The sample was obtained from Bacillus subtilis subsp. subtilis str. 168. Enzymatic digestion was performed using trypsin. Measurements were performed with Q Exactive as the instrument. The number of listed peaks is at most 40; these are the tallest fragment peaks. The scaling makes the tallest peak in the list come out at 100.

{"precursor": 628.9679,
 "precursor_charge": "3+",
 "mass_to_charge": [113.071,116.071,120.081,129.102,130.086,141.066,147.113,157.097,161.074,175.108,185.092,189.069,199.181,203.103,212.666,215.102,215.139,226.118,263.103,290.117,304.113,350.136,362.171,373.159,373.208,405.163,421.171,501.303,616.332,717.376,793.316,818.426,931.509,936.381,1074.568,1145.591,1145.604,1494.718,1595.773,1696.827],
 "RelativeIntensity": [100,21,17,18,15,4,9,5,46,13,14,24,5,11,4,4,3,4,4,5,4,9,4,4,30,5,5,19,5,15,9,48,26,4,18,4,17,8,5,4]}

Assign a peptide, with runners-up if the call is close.
#1 GMTTSDFAE[+14.0157]ITTDKPEK (strong)

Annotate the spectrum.
147.11  y(1)
373.21  y(3)
501.30  y(4)
616.33  y(5)
717.38  y(6)
818.43  y(7)
931.51  y(8)
1074.57  y(9)
1145.60  y(10)
1494.72  y(13)
1595.77  y(14)
1696.83  y(15)
189.07  b(2)
290.12  b(3)
129.10  y(1)-H2O
130.09  y(1)-NH3
793.32  b(8)-H2O
936.38  b(9)-H2O
161.07  a(2)
175.11  internal TT-CO
185.09  internal TT-H2O
203.10  internal TT
215.10  internal AE[+14.0157]
215.14  internal IT
263.10  internal DF
304.11  internal TSD
350.14  internal SDF
362.17  internal FAE[+14.0157]
405.16  internal TTSD
421.17  internal SDFA
120.08  F immonium

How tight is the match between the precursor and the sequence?
Theory gives m/z 628.9680; the error is then -0.2 ppm.

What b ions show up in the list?
b2 and b3.